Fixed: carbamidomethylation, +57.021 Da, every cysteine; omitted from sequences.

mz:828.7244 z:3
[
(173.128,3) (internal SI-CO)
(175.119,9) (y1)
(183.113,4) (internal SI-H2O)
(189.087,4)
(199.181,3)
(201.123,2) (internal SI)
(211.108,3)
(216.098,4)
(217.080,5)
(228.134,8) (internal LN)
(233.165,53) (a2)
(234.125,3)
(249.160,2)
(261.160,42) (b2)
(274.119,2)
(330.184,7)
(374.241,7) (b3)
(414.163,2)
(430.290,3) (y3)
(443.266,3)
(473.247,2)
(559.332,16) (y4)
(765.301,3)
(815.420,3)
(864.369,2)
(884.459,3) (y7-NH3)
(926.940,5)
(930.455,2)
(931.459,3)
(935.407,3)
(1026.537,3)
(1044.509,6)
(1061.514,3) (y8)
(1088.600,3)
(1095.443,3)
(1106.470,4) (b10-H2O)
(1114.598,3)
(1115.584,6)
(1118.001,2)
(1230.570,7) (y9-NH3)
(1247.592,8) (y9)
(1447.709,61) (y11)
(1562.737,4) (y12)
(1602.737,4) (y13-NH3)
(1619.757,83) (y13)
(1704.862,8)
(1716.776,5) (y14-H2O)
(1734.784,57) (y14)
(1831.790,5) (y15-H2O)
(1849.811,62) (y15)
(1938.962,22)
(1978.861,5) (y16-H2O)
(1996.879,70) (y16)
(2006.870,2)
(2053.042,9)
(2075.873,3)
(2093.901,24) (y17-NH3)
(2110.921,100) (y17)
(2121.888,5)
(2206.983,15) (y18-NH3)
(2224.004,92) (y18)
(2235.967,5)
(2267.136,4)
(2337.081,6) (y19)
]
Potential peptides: {"FLLNFDDGDSIWCNLDEVRR": "very high, 99%"}
Chemical formula: C109H162N30O35S
Theoretical neutral mass: 2483.1540 Da
Precursor mass error: -1.0 ppm
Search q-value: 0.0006
Protein's organism: Nematostella vectensis
Precursor neutral mass: 2483.151 Da

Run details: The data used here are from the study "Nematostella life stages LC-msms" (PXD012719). Origin (species): Nematostella vectensis. Enzyme: trypsin. Instrument | Q Exactive. The software merged each recognised isotope cluster into one peak at charge 1.